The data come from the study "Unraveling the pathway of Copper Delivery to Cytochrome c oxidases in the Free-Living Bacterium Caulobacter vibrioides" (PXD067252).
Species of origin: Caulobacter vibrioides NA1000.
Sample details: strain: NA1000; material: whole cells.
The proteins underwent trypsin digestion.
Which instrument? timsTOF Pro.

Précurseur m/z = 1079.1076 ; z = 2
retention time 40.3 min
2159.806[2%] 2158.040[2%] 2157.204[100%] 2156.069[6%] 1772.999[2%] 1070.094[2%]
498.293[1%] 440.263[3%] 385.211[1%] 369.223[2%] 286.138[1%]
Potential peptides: {"VDAVISHNSIDQVILIAPPR": 0.90}
Mods: none
Monoisotopic mass: 2156.1954 Da
Precursor error: +2.5 ppm
Matched intensity: 92%
Cleavages seen: 5 of 19
Protein: Host cell attachment protein (CCNA_02604, A0A0H3CAZ2)
Taxon: Caulobacter vibrioides
Measured neutral mass: 2156.201 Da
Order taken from the database: V1-A3, S6-I16, P18-R20
Fragment ions: 286.138 = b3+ | 369.223 = y3+ | 385.211 = b4+ | 440.263 = y4+ | 498.293 = b5+ | 1070.094 = precursor-H2O++ | 1772.999 = y16+ | 2157.204 = precursor+